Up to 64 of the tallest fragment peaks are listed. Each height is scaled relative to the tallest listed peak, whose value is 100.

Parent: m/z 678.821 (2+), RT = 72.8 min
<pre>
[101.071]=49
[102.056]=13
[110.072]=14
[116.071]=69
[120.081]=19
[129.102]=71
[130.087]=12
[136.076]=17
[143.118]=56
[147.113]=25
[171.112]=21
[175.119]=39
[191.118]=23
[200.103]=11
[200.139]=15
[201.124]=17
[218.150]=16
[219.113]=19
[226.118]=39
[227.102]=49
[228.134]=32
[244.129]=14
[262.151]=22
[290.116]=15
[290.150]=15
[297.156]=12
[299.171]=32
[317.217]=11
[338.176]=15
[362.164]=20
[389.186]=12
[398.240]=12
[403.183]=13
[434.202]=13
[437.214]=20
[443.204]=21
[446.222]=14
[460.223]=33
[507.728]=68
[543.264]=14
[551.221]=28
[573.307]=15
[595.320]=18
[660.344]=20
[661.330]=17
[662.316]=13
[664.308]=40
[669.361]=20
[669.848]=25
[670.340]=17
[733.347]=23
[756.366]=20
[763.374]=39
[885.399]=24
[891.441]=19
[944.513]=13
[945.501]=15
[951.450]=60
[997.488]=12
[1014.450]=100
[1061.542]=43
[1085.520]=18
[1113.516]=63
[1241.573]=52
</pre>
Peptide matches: {"(+57.02)-LDREGQEEVQP": 0.40, "LDRE(+57.02)GQEEVQP": 0.15, "LD(+57.02)REGQEEVQP": 0.15}
Measured neutral mass: 1355.627 Da
Fragment matches for the leading candidate: 101.071 is Q immonium | 102.056 is E immonium | 116.071 is y1 | 143.118 is a1 | 171.112 is b1 | 226.118 is y2-18 | 227.102 is y2-17 | 244.129 is y2 | 434.202 is b7-18^2 | 443.204 is b7^2 | 507.728 is b8^2 | 756.366 is b6 | 885.399 is b7 | 1014.450 is b8 | 1085.520 is a9 | 1113.516 is b9 | 1241.573 is b10

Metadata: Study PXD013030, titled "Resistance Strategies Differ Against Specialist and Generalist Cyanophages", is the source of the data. Sample conditions: organism: Synechococcus; treatment: cyanophage infection. Enzymatic digestion was performed using trypsin. Tandem mass spectra were obtained on Q Exactive by means of HCD fragmentation.